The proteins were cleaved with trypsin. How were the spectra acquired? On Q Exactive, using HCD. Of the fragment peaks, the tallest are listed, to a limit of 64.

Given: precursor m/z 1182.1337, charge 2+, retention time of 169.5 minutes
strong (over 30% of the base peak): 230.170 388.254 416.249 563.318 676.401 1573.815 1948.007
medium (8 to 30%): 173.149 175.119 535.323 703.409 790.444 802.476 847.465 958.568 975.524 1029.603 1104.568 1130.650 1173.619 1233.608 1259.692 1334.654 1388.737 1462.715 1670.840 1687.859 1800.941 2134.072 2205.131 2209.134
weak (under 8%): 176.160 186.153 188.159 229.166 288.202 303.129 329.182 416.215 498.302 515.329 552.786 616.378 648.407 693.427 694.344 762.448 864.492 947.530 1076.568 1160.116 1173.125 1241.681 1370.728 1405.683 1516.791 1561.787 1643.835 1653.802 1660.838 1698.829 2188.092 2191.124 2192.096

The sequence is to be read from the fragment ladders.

A neutral mass of 2362.253 Da follows from the precursor at m/z 1182.1337 with charge 2+.

For the y series, read from the C-terminus and start from water plus a proton (19.018):
y1 175.119: +156.101 = R
y2 288.202: +113.083 = L/I
y4 515.329: +227.127 = a gap consistent with A + R, or L/I + N, or Q + V
y5 616.378: +101.049 = T
y6 703.409: +87.031 = S
y7 802.476: +99.067 = V
y(n) 958.568: +156.092 = a gap consistent with R, or G + V
y(n) 1029.603: +71.035 = A
y(n) 1130.650: +101.047 = T
y(n) 1259.692: +129.042 = E
y(n) 1388.737: +129.045 = E
y(n) 1516.791: +128.054 = Q
y(n) 1573.815: +57.024 = G
y(n) 1687.859: +114.044 = N
y(n) 1800.941: +113.082 = L/I
y(n) 1948.007: +147.066 = F
Taking the last y ion from MH+ leaves 415.25 = W with the terminal +229.16

Starting from a proton (1.007), the b series reads from the N-terminus:
b1 416.249: +415.242 = W with the terminal +229.16
b2 563.318: +147.069 = F
b3 676.401: +113.083 = L/I
b4 790.444: +114.043 = N
b5 847.465: +57.021 = G
b6 975.524: +128.059 = Q
b7 1104.568: +129.044 = E
b8 1233.608: +129.040 = E
b9 1334.654: +101.046 = T
b10 1405.683: +71.029 = A
b11 1462.715: +57.032 = G
b12 1561.787: +99.072 = V
b13 1660.838: +99.051 = V

Together the steps give (tmt)-WFLNGQEETAGVVST(227.127 Da)LR, with each open stretch written as its mass. Read L as L or I.

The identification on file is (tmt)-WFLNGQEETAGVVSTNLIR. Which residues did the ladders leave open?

NL accounts for the 227.127 gap (calc. 227.127).
The peptide's calculated mass is 2362.248 Da.

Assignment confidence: 99%
Peak identities: y1+ = 175.119 | intact tag = 230.170 | y2+ = 288.202 | internal STN = 303.129 | internal TNL = 329.182 | a1+ = 388.254 | internal STNL = 416.215 | b1+ = 416.249 | y4-NH3+ = 498.302 | y4+ = 515.329 | a2+ = 535.323 | b2+ = 563.318 | y5+ = 616.378 | a3+ = 648.407 | b3+ = 676.401 | y6+ = 703.409 | a4+ = 762.448 | b4+ = 790.444 | y7+ = 802.476 | b5+ = 847.465 | a6+ = 947.530 | y9+ = 958.568 | b6+ = 975.524 | y10+ = 1029.603 | a7+ = 1076.568 | b7+ = 1104.568 | y11+ = 1130.650 | precursor-H2O++ = 1173.125 | precursor-NH3++ = 1173.619 | b8+ = 1233.608 | y12-H2O+ = 1241.681 | y12+ = 1259.692 | b9+ = 1334.654 | y13-H2O+ = 1370.728 | y13+ = 1388.737 | b10+ = 1405.683 | b11+ = 1462.715 | y14+ = 1516.791 | b12+ = 1561.787 | y15+ = 1573.815 | b13-NH3+ = 1643.835 | b13+ = 1660.838 | y16-NH3+ = 1670.840 | y16+ = 1687.859 | y17+ = 1800.941 | y18+ = 1948.007